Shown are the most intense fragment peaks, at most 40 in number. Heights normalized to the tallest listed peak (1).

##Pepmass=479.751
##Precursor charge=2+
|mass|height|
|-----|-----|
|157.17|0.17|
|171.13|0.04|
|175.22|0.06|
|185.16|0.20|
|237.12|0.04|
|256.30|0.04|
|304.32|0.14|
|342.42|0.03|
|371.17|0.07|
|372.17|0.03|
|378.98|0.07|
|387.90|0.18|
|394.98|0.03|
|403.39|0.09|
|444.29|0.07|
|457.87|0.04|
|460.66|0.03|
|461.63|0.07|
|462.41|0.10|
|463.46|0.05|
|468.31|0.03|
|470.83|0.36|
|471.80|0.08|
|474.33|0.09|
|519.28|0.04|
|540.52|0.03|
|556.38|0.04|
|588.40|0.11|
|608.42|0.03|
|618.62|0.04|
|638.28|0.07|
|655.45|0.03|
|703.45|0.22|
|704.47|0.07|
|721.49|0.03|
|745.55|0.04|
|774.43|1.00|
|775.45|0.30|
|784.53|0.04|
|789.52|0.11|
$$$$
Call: ALADNAVER (firm)
Modified residues: none
Molecular formula: C39H67N13O15
Calculated monoisotopic mass: 957.4880 Da
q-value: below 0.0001
Assignments:
157.17  a2 or y1-H2O
175.22  y1
185.16  b2
256.30  b3
304.32  y2
371.17  b4
387.90  y7²⁺
403.39  y3
444.29  y8²⁺
468.31  b5-NH3
470.83  precursor-H2O²⁺
474.33  y4
556.38  b6
588.40  y5
655.45  b7
703.45  y6
704.47  y6 iso1
774.43  y7
775.45  y7 iso1
784.53  b8

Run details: The study's record names Bathymodiolus thermophilus and Bathymodiolus azoricus. Conditions of this sample: material: gill tissue. Digestion enzyme: trypsin. The fragment scans are low resolution (about ±0.5 m/z).